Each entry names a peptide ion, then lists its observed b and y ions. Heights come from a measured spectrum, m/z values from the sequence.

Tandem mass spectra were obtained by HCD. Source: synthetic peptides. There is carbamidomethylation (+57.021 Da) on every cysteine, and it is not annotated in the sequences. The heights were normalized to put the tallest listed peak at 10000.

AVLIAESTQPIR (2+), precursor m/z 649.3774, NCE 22
171.113:2000 b2;175.119:1200 y1;284.197:6699 b3
385.256:4500 y3;397.281:3101 b4;451.241:200 y8 2+
468.318:2000 b5;507.783:1200 y9 2+;513.314:1500 y4
564.325:3601 y10 2+;597.361:1500 b6;614.362:1801 y5
684.393:700 b7;701.394:3201 y6;785.440:300 b8
830.437:4800 y7;901.474:10000 y8;913.499:1100 b9
1014.558:3501 y9;1123.636:200 b11;1127.642:1200 y10

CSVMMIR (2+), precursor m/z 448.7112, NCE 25
175.119:1600 y1;248.070:3201 b2;275.646:200 y4 2+
288.203:1200 y2;325.180:300 y5 2+;347.138:1801 b3
419.243:3501 y3;478.179:300 b4;550.284:10000 y4
649.352:9302 y5;736.384:4399 y6

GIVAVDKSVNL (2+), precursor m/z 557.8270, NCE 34
132.102:3501 y1;171.113:4700 b2;246.145:3999 y2
270.181:8398 b3;341.218:5400 b4;345.213:800 y3
432.245:500 y4;440.287:1100 b5;492.280:200 b10 2+
555.314:700 b6;560.340:2600 y5;675.367:6899 y6
683.409:600 b7;770.441:2400 b8;774.436:7100 y7
845.473:10000 y8;869.509:800 b9;944.541:400 y9
983.552:700 b10

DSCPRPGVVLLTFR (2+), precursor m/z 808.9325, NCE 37
175.119:3701 y1;203.066:300 b2;322.187:600 y2
363.097:500 b3;423.235:500 y3;435.200:200 b8 2+
484.735:300 b9 2+;501.311:300 y9 2+;536.319:400 y4
541.277:100 b10 2+;616.251:900 b5;627.888:1600 y11 2+
648.342:100 b12 2+;649.403:600 y5;707.903:200 y12 2+
748.472:700 y6;751.419:10000 y13 2+;847.540:200 y7
869.393:800 b8;904.561:400 y8;968.462:1500 b9
1001.614:5498 y9;1081.546:1300 b10;1194.630:500 b11
1295.678:200 b12

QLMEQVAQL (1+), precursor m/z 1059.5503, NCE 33
242.150:10000 b2;260.160:1666 y2;373.190:7422 b3
502.233:8789 b4;630.292:3484 b5;729.360:1515 b6